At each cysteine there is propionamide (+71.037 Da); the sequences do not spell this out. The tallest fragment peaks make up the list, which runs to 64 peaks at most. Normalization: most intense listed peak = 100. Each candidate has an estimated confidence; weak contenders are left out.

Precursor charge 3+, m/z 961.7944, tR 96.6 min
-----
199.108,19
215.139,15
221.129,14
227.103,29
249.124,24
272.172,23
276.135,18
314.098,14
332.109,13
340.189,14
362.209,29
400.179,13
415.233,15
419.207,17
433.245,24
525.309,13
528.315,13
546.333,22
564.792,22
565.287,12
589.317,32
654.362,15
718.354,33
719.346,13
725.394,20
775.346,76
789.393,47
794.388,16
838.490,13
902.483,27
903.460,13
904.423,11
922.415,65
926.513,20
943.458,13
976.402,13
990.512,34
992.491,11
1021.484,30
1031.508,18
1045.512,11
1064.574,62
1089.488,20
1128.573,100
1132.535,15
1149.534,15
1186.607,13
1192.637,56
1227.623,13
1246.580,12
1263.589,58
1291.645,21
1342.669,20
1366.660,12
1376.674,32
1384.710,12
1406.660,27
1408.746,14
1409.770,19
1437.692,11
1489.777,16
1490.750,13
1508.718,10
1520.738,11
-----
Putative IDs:
* DSEMGQQSLLFQIDYPEIAEGIM[Oxidation]PR, 99%
Modified residues: oxidation on M23; Chemical formula: C125H195N31O43S2; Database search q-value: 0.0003; Protein match: Splicing factor 3A subunit 2 (SF3A2, Q15428); Protein's organism: Homo sapiens; Measured neutral mass: 2882.361 Da; Stretches of unproven order: D1-E3, M4-L9, F11-I13, G21-I22, P24-R25
Fragment annotation:
-----
199.108,19 unknown
215.139,15 unknown
221.129,14 unknown
227.103,29 unknown
249.124,24 unknown
272.172,23 y2
276.135,18 unknown
314.098,14 b3-H2O
332.109,13 b3
340.189,14 int. PEI
362.209,29 unknown
400.179,13 unknown
415.233,15 unknown
419.207,17 y3
433.245,24 unknown
525.309,13 unknown
528.315,13 unknown
546.333,22 unknown
564.792,22 y10(2+)
565.287,12 unknown
589.317,32 y5
654.362,15 unknown
718.354,33 y6
719.346,13 unknown
725.394,20 y7-CH4SO
775.346,76 unknown
789.393,47 y7
794.388,16 unknown
838.490,13 unknown
902.483,27 y8
903.460,13 unknown
904.423,11 unknown
922.415,65 unknown
926.513,20 unknown
943.458,13 unknown
976.402,13 b9
990.512,34 unknown
992.491,11 unknown
1021.484,30 unknown
1031.508,18 y9
1045.512,11 unknown
1064.574,62 y10-CH4SO
1089.488,20 b10
1128.573,100 y10
1132.535,15 unknown
1149.534,15 unknown
1186.607,13 unknown
1192.637,56 unknown
1227.623,13 unknown
1246.580,12 unknown
1263.589,58 unknown
1291.645,21 y11
1342.669,20 y12-CH4SO
1366.660,12 unknown
1376.674,32 unknown
1384.710,12 unknown
1406.660,27 y12
1408.746,14 unknown
1409.770,19 unknown
1437.692,11 unknown
1489.777,16 unknown
1490.750,13 unknown
1508.718,10 unknown
1520.738,11 unknown
-----

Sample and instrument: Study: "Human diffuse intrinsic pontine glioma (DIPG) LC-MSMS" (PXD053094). Sample species: Homo sapiens. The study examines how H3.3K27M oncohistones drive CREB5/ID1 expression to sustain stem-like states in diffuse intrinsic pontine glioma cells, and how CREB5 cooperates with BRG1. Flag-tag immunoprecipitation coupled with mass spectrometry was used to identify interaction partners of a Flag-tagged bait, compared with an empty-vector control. Sample conditions: material: anti-Flag immunoprecipitate from whole-cell lysate; extract: Flag affinity pull-down, SDS-PAGE gel bands. Peptides were produced with trypsin as the protease. Acquisition details: instrument Q Exactive HF, fragmentation HCD.